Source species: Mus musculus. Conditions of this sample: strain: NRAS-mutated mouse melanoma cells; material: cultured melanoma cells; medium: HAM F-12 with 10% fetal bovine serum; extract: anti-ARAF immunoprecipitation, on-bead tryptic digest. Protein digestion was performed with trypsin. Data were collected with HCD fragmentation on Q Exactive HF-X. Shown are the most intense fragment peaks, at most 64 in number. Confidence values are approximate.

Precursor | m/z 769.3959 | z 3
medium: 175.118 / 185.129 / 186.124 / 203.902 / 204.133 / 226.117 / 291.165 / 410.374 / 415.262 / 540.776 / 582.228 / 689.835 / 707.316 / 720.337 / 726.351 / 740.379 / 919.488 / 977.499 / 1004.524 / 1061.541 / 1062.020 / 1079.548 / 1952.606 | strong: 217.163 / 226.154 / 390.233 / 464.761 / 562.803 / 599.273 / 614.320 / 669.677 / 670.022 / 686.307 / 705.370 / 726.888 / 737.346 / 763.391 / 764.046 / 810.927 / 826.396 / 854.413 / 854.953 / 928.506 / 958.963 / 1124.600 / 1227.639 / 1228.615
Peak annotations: 1227.64: y12 | 854.41: b9 | 763.39: precursor-H2O+++ | 614.32: y12++ | 226.15: internal PK | 810.93: y16++ | 928.51: y9 | 390.23: y4 | 686.31: b7 | 464.76: y9++ | 958.96: b19++ | 599.27: b6 | 826.40: a9 | 726.89: y14++ | 1079.55: b11 | 740.38: y22+++ | 1061.54: y21++ | 186.12: y2-H2O | 689.84: b14++ | 204.13: y2 | 291.17: y3
Candidates:
* SPDGNKSPAPKPSDLRPGDVSGK (90%)
Modifications: none
Intensity explained: 53%
Bond coverage: 10 of 22
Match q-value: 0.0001
From protein: Caldesmon 1 (Cald1, E9QA15)
Observed mass: 2305.166 Da
Order not fixed by the main ion series: D3-K6, P8-A9, P10-K11, P12-D14, L15-D19, G22-K23